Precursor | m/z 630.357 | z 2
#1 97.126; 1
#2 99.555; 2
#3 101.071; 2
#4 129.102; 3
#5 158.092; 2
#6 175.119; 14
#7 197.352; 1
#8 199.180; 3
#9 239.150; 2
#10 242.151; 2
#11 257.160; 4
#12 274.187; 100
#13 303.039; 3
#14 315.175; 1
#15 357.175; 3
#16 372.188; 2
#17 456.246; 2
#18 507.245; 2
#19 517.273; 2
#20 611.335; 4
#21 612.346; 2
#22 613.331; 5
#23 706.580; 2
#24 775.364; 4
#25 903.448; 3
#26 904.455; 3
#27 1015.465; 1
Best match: KM(ox)GLAINELVR - 0.90
PTMs: oxidation on M2
Monoisotopic mass: 1258.7067 Da
Explained intensity: 77%
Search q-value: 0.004
Protein: Urocanate hydratase (hutU, A0ABM5M2R1)
Measured neutral mass: 1258.699 Da
Peak labels:
m/z 175.12: y1
m/z 274.19: y2
m/z 517.27: b5
m/z 158.09: y1-17
m/z 257.16: y2-17
m/z 612.35: b6-18
m/z 613.33: b6-17
m/z 242.15: int. GLA
m/z 357.18: int. INE
m/z 456.25: int. NELV

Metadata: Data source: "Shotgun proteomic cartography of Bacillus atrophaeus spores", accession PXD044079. The specimen is from Bacillus atrophaeus ATCC 9372. Conditions of this sample: strain: ATCC 9372; material: spores; extract: SDS-PAGE single band, trypsin digest. Proteins were digested with trypsin. Data were collected on Q Exactive HF.